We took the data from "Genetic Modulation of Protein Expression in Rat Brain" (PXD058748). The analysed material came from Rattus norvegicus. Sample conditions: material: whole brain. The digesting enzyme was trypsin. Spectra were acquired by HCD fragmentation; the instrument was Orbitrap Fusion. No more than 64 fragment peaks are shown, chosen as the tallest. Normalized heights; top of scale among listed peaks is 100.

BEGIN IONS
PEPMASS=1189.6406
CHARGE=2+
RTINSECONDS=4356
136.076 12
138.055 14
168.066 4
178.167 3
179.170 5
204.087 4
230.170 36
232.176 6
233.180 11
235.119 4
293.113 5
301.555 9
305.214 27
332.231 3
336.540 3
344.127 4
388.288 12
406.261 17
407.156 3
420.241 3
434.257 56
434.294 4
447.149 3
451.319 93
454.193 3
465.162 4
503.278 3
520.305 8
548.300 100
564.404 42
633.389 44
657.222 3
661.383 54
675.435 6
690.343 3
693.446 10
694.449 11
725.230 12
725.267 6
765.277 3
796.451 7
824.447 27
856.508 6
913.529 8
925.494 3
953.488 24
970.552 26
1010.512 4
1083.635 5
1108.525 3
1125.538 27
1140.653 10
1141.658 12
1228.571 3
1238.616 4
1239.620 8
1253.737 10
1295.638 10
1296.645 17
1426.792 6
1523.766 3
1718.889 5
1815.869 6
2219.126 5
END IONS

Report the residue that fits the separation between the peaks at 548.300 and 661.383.
A residue mass of 113.084, that of leucine or isoleucine (L/I), matches the observed gap of 113.083.

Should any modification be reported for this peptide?
Affirmative: a TMTpro tag on the N-terminus and a TMTpro tag on K16.

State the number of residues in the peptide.
16 residues in total.

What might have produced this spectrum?
[TMTpro]-ENIYEGDLGLGGYELK[TMTpro], very strong, 99%

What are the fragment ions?
548.300 b2; 451.319 y1; 434.257 b1; 661.383 b3; 633.389 a3; 564.404 y2; 824.447 b4; 1125.538 b7; 305.214 tag ion; 970.552 y6; 953.488 b5; 406.261 a1; 136.076 imm Y; 1141.658 y8+i; 1295.638 b9; 693.446 y3; 1140.653 y8; 1253.737 y9; 913.529 y5; 520.305 a2; 796.451 a4; 856.508 y4; 675.435 y3-H2O; 293.113 internal YE; 1083.635 y7; 465.162 internal YEGD; 1010.512 b6; 1238.616 b8; 434.294 y1-NH3; 407.156 internal GGYE; 925.494 a5